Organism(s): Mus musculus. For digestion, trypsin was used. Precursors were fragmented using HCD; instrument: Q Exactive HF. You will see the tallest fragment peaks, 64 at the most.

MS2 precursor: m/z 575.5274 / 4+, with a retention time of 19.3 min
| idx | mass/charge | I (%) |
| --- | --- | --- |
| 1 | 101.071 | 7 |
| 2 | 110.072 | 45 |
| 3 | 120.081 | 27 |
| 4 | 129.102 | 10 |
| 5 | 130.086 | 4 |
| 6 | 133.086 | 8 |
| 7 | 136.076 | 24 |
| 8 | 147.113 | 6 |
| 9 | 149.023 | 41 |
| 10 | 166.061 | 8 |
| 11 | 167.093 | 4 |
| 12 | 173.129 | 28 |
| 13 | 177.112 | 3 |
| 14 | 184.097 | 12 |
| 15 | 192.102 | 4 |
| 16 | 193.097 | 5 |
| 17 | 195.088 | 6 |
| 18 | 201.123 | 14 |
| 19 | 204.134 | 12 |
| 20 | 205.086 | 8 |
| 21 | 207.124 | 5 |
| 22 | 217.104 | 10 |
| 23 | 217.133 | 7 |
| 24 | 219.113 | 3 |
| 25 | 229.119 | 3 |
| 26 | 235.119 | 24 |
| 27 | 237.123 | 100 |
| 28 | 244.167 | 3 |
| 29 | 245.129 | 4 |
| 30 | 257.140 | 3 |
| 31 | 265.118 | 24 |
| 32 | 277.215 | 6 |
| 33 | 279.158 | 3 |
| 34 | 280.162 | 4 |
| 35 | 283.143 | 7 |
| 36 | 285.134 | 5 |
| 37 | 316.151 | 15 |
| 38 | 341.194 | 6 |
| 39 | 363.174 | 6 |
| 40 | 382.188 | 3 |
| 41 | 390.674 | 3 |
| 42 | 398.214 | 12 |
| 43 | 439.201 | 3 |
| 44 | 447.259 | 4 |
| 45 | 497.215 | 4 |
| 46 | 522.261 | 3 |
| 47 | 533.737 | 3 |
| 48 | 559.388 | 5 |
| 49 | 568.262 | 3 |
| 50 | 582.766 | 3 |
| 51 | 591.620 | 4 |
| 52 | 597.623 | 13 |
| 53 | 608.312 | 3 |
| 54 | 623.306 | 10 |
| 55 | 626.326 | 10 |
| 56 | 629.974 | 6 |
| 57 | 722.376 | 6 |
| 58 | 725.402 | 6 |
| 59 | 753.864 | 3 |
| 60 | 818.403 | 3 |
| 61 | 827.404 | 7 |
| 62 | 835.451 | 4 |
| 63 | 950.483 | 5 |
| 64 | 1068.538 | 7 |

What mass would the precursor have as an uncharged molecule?
Multiplying (m/z − 1.00728) by 4 gives a neutral mass of 2298.080 Da.

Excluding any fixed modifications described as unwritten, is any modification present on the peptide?
Yes, it carries succinylation on K16.

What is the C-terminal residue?
Lysine, written K.

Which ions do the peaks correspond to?
immonium Q: 101.07
immonium H: 110.07
immonium F: 120.08
y1-H2O: 129.10
y1-NH3: 130.09
immonium Y: 136.08
y1: 147.11
HG-CO internal: 167.09
HG internal: 195.09
y2: 204.13
PH-CO internal: 207.12
FP-CO internal: 217.13
PH internal: 235.12
a2: 237.12
FP internal: 245.13
HF-CO internal: 257.14
b2: 265.12
HF internal: 285.13
y3: 341.19
FPH internal: 382.19
y4: 398.21
PHFD internal: 497.22
y16^3: 597.62
y5: 626.33
y17^3: 629.97
y14^2: 753.86
y15-H2O^2: 818.40
y15^2: 827.40
y10: 1068.54

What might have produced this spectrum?
TYFPHFDVSHGSAQVK[Succinyl]GHGK - 99%

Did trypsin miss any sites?
No missed sites.

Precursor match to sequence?
From the calculated m/z, 575.5277, an error of -0.6 ppm follows.